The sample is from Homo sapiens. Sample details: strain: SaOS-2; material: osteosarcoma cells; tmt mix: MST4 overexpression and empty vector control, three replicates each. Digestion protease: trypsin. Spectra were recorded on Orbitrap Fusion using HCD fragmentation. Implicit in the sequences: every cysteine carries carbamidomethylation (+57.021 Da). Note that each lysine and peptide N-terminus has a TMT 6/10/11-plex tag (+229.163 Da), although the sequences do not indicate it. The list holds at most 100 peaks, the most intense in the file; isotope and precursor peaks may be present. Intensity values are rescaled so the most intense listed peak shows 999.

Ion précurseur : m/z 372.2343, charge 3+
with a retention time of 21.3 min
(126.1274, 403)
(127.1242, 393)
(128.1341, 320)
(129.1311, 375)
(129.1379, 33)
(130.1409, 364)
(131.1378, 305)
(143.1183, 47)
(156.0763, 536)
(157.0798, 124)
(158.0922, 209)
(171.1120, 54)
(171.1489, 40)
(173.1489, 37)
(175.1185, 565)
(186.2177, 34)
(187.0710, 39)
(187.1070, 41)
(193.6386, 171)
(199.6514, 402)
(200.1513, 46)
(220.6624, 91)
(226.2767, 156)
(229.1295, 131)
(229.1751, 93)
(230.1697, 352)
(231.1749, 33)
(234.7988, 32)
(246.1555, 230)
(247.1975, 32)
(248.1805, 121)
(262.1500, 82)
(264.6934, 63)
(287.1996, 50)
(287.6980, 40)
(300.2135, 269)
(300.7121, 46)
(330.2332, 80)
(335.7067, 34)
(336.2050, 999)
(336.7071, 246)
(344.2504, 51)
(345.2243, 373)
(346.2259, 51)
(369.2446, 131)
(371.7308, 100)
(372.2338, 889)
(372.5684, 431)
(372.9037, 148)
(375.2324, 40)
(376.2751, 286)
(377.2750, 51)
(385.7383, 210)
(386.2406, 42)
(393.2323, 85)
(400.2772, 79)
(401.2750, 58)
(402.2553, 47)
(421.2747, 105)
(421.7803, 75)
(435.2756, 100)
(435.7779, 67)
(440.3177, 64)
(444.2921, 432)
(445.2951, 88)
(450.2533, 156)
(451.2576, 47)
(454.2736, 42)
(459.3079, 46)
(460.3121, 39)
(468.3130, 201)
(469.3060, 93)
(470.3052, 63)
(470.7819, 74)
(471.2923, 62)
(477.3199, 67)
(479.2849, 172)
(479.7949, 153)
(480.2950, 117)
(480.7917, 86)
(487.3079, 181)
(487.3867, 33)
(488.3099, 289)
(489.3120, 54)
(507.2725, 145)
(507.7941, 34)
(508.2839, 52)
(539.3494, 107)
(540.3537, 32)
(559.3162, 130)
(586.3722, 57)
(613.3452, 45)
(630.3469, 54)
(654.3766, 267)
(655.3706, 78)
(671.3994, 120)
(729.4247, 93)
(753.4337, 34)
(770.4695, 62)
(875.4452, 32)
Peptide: RVADVVAR
Estimated confidence: near certain
Mods: only the fixed ones | Chemical formula: C45[13C]4H88N15[15N]O13 | Calculated monoisotopic mass: 1113.6821 Da | Backbone bonds with an ion: 6 of 7 | Protein match: Torsin-4A (TOR4A, Q9NXH8) | Residues: 246-253 | Observed mass: 1113.681 Da | Residues whose order the peaks leave open: V2-A3
Labelled peaks: 126.1274 tag reporter, 127.1242 tag reporter, 128.1341 tag reporter, 129.1311 tag reporter, 129.1379 tag reporter, 130.1409 tag reporter, 131.1378 tag reporter, 143.1183 internal VA-CO, 158.0922 y1-NH3, 171.1120 internal VA, 175.1185 y1, 187.0710 internal AD, 193.6386 b1 2+, 229.1295 y2-NH3, 230.1697 intact tag, 231.1749 intact tag 13C, 246.1555 y2, 336.2050 b4 2+, 336.7071 b4 2+ 13C, 345.2243 y3, 346.2259 y3 13C, 372.2338 parent 3+, 372.5684 parent 3+ 13C, 372.9037 parent 3+ 13C2, 385.7383 b5 2+, 386.2406 b5 2+ 13C, 435.2756 b6 2+, 435.7779 b6 2+ 13C, 444.2921 y4, 445.2951 y4 13C, 468.3130 b2-NH3, 539.3494 b3-NH3, 540.3537 b3-NH3 13C, 559.3162 y5, 654.3766 b4-NH3, 671.3994 b4, 729.4247 y7, 770.4695 b5